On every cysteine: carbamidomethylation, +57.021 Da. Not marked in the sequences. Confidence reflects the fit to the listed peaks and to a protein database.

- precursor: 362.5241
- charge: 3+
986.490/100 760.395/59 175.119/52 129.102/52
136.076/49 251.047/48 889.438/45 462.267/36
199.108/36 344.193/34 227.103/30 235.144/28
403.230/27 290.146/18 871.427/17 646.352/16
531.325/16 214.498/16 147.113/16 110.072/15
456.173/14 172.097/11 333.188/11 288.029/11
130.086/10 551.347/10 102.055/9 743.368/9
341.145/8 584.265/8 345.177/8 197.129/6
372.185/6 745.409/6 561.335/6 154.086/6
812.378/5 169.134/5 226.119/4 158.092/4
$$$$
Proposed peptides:
  VPENDKIDR [99%]
Calculated mass: 1084.5513 Da; Mass error: -0.8 ppm; Observed mass: 1084.550 Da; Order not shown by the fragments: none
Peaks accounted for: 102.055 (E immonium); 158.092 (y1-NH3); 169.134 (a2); 175.119 (y1); 197.129 (b2); 199.108 (int PE-CO); 227.103 (int PE); 290.146 (y2); 341.145 (int PEN); 372.185 (y6-NH3++); 403.230 (y3); 456.173 (int PEND); 531.325 (y4); 584.265 (int PENDK); 646.352 (y5); 743.368 (y6-NH3); 760.395 (y6); 871.427 (y7-H2O); 889.438 (y7); 986.490 (y8)

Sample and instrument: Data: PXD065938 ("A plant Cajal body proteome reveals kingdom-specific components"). The sample derives from Nicotiana benthamiana. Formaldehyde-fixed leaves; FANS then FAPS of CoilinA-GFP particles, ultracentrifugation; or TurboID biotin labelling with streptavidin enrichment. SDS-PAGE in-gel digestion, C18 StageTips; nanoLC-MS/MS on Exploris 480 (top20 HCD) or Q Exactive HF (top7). Digestion protease: trypsin. Multiply charged fragments may be listed at their singly charged m/z, since the data were charge-deconvoluted.